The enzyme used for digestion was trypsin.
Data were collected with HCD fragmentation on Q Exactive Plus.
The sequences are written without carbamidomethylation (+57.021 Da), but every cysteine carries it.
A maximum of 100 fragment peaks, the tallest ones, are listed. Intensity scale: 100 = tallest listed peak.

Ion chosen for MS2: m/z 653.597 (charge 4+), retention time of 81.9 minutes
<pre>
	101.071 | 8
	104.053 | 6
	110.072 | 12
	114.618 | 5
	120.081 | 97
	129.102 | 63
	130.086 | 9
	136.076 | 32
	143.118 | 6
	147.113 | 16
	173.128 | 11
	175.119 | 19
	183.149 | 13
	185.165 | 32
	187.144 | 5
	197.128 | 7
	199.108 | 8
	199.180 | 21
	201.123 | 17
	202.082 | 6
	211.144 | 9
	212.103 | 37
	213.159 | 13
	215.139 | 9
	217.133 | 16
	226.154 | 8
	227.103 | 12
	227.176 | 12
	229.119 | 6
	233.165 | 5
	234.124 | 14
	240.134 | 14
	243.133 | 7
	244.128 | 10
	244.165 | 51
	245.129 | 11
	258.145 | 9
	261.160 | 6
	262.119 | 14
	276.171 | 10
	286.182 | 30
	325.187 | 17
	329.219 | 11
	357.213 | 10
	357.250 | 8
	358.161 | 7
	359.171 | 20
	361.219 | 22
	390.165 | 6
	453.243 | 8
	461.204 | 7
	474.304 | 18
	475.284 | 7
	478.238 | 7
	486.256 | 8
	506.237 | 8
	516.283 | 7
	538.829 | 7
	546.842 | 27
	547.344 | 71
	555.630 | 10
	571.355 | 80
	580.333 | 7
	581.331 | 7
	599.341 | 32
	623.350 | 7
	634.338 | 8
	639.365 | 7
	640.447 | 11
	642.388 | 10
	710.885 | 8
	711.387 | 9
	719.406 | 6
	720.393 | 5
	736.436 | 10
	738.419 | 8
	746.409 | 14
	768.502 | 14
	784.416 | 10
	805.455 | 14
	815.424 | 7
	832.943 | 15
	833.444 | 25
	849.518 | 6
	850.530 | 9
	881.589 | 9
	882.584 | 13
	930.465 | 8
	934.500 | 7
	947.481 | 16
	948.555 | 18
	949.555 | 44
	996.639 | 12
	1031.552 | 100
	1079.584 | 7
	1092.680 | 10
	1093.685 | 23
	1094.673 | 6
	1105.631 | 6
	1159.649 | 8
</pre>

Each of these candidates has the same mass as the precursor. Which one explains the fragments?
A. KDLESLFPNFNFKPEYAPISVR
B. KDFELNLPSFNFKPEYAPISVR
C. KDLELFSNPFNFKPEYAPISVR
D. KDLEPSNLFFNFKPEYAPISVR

Answer: C (KDLELFSNPFNFKPEYAPISVR).

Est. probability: 99%
Fragment matches: [(175.119, "y1"), (361.219, "y3"), (474.304, "y4"), (571.355, "y5"), (286.182, "y5^2"), (642.388, "y6"), (805.455, "y7"), (934.500, "y8"), (1031.552, "y9"), (516.283, "y9^2"), (1159.649, "y10"), (580.333, "y10^2"), (710.885, "y12^2"), (784.416, "y13^2"), (832.943, "y14^2"), (555.630, "y14^3"), (244.128, "b2"), (357.213, "b3"), (486.256, "b4"), (599.341, "b5"), (746.409, "b6"), (833.444, "b7"), (947.481, "b8"), (227.103, "b2-NH3"), (581.331, "b5-H2O"), (815.424, "b7-H2O"), (930.465, "b8-NH3"), (329.219, "a3"), (173.128, "int(IS-CO)"), (183.149, "int(PI-CO)"), (201.123, "int(IS)"), (202.082, "int(SN)"), (211.144, "int(PI)"), (212.103, "int(NP)"), (215.139, "int(LE-CO)"), (217.133, "int(PF-CO)"), (226.154, "int(KP)"), (229.119, "int(DL)"), (233.165, "int(LF-CO)"), (234.124, "int(FN-CO)"), (243.133, "int(LE)"), (245.129, "int(PF)"), (261.160, "int(LF)"), (262.119, "int(FN)"), (276.171, "int(FK)"), (358.161, "int(DLE)"), (359.171, "int(NPF)"), (390.165, "int(PEY)"), (461.204, "int(PEYA)"), (506.237, "int(PFNF)"), (634.338, "int(PFNFK)"), (120.081, "F immonium"), (136.076, "Y immonium"), (711.387, "y12^2+i")]